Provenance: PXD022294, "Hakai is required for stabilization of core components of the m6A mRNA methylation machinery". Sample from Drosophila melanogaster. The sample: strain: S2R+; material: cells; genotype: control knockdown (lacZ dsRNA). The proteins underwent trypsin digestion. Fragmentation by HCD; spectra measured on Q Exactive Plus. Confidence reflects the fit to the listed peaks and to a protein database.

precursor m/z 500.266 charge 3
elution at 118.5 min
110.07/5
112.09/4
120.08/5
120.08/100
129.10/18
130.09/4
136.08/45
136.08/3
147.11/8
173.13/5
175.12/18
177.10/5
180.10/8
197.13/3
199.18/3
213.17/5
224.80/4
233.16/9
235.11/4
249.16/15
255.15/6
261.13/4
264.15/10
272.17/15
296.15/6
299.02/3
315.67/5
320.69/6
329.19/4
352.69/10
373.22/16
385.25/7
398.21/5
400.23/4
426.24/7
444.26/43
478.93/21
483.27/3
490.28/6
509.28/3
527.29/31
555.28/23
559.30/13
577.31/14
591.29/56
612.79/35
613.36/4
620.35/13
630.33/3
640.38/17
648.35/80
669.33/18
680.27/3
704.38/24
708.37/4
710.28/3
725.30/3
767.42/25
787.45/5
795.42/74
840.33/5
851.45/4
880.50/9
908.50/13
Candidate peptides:
* RVAYSAFLM(ox)ATPR (confidence 99%)
Mods: oxidation on M9
Calculated mass: 1497.7762 Da
Matched intensity: 79%
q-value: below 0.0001
Source protein: 116 kDa U5 small nuclear ribonucleoprotein component (Dmel\CG4849, Q9VAX8)
Protein positions: 817-829
Precursor neutral mass: 1497.776 Da
Peak assignments: 175.12 (y1); 272.17 (y2); 373.22 (y3); 444.26 (y4); 591.29 (y5); 296.15 (y5++); 704.38 (y6); 352.69 (y6++); 851.45 (y7); 490.28 (b4); 577.31 (b5); 648.35 (b6); 795.42 (b7); 398.21 (b7++); 908.50 (b8); 255.15 (y2-NH3); 426.24 (y4-H2O); 527.29 (y5-CH4SO); 264.15 (y5-CH4SO++); 640.38 (y6-CH4SO); 320.69 (y6-CH4SO++); 787.45 (y7-CH4SO); 120.08 (b2-NH3++); 559.30 (b5-H2O); 630.33 (b6-H2O); 315.67 (b6-H2O++); 555.28 (b10-NH3++); 620.35 (a6); 767.42 (a7); 880.50 (a8); 478.93 (prec-CH4SO+++); 235.11 (int(AY)); 261.13 (int(LM(ox))); 112.09 (imm(R-NH3)); 120.08 (imm(F)); 136.08 (imm(Y))